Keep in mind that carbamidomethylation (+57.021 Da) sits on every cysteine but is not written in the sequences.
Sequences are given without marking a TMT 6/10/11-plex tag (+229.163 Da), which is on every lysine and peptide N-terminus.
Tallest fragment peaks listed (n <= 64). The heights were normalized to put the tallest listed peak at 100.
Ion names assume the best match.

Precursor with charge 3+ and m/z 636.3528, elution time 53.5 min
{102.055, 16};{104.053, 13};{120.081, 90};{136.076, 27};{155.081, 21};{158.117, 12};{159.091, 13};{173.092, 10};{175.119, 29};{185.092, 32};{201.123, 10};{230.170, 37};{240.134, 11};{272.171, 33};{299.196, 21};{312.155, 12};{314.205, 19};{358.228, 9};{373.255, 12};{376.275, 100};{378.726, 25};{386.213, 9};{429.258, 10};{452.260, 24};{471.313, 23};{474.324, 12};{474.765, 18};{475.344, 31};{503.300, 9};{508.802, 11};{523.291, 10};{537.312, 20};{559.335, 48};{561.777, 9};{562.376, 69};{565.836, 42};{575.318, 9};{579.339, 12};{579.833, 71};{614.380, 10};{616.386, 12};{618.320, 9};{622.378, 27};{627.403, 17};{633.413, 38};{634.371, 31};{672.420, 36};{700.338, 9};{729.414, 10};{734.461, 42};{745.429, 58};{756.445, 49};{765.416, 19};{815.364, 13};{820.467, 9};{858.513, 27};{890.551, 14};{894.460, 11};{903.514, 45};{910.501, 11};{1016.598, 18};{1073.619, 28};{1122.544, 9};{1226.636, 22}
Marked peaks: 102.055 = Imm-E | 104.053 = Imm-M | 136.076 = Imm-Y | 159.091 = Imm-W | 175.119 = y1+ | 230.170 = cleaved tag | 358.228 = b1+ | 373.255 = y3+ | 471.313 = b2+ | 559.335 = y4+ | 634.371 = b3+ | 672.420 = y5+ | 765.416 = b4+ | 894.460 = b5+ | 1122.544 = b7+
Sequence: QLYMENNLIWVVR
Conf.: 99%
Molecular formula: C85[13C]4H140N21[15N]O22S | Calculated mass: 1906.0338 Da | Intensity explained: 21% | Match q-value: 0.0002 | Neutral mass: 1906.037 Da | Residues the ladder does not order: none

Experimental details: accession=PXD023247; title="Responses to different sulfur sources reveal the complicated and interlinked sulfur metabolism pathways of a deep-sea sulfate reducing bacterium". Sample: Oceanidesulfovibrio marinus. Recorded for this sample: run type: fraction series; strain: CS1; material: cells. Proteins were digested with trypsin. Spectra were acquired by HCD fragmentation; the instrument was Q Exactive Plus.